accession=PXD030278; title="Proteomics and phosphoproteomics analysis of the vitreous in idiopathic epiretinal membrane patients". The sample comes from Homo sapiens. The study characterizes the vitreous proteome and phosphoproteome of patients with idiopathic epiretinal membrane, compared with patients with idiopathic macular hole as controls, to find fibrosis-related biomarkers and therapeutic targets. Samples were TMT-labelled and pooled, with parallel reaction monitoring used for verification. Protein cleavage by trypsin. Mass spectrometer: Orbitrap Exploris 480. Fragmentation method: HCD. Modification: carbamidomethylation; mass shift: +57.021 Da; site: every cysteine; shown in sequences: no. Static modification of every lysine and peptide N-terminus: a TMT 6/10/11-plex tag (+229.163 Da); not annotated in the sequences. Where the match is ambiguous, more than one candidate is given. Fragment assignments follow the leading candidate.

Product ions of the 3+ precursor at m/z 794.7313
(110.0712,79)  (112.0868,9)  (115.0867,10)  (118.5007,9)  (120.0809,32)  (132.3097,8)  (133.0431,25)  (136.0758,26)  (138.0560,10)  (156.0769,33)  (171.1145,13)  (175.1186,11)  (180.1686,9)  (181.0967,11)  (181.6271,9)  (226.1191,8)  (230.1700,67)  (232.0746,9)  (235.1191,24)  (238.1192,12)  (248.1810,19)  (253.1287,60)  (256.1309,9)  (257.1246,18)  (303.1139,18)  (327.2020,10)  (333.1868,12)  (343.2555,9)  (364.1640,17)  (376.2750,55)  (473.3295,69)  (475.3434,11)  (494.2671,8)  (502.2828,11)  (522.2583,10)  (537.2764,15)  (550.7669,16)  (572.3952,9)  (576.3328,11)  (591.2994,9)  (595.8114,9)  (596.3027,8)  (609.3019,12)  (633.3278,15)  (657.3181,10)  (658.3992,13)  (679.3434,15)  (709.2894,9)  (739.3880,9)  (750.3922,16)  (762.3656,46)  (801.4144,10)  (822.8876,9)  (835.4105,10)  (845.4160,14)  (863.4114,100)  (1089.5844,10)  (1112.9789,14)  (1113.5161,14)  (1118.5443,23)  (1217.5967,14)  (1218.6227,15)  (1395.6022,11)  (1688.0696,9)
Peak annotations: 156.0769 (y1 +H), 253.1287 (y2 +P), 537.2764 (y5 +GVQ), 679.3434 (y7 +AA), 750.3922 (y8 +A), 502.2828 (b3 +NTG), 633.3278 (b4 +M), 762.3656 (b5 +E), 863.4114 (b6 +T), 1118.5443 (b9 +PTG), 1217.5967 (b10 +V), 235.1191 (y2-H2O), 364.1640 (y3-NH3), 591.2994 (y6-NH3), 845.4160 (b6-H2O), 238.1192 (PTG-H2O internal), 256.1309 (PTG internal), 303.1139 (CAA internal), 327.2020 (AALA internal), 110.0712 (imm H), 133.0431 (imm C(cam)), 230.1700 (cleaved tag)
What it could be:
1) NTGMETPTGVCAALAAAGVQPH [0.99]
PTMs: only the fixed ones; Elemental formula: C97[13C]4H165N28[15N]O33S2; Matched intensity: 51%; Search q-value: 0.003; Precursor neutral mass: 2381.172 Da; Termini: one end was not made by the enzyme